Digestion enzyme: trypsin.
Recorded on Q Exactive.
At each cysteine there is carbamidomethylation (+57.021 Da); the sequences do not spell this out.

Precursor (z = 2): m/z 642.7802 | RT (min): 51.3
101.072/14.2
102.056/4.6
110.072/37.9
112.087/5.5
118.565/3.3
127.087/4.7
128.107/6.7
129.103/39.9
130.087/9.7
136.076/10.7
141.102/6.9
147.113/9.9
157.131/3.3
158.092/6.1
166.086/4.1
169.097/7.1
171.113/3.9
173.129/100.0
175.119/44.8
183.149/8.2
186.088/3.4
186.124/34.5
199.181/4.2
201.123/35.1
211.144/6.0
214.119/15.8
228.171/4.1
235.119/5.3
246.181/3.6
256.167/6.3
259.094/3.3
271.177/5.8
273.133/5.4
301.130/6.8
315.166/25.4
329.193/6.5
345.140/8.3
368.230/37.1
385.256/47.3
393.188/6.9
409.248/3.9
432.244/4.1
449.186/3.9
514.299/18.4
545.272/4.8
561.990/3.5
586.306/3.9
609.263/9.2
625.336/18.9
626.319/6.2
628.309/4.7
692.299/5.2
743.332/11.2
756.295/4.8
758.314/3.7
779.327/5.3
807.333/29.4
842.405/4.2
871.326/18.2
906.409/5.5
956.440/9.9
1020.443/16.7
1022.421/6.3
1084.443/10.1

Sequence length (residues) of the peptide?
Residues: 11.

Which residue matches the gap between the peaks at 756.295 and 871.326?
With a residue mass of 115.027, aspartate (D) matches the gap of 115.031.

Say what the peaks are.
y(1) +R	175.119
y(3) +AM[Oxidation]	393.188
y(5) +TD	609.263
y(6) +M[Oxidation]	756.295
y(7) +D	871.326
y(9) +NV	1084.443
b(2) +TV	201.123
b(3) +N	315.166
y(1)-17	158.092
y(3)-64	329.193
y(6)-64	692.299
y(7)-64	807.333
y(9)-64	1020.443
a(2)	173.129
immonium R-17	112.087

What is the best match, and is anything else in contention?
TVNVDM[Oxidation]TDAM[Oxidation]R
Confidence in the match: very high, 99%
Other candidates: -

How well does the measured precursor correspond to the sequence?
Error -2.1 ppm vs. calculated m/z 642.7816.

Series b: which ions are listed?
b2 and b3.

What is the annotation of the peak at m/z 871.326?
Peak at m/z 871.326, assigned y(7): the last 7 residues (DMTDAMR), charge 1+.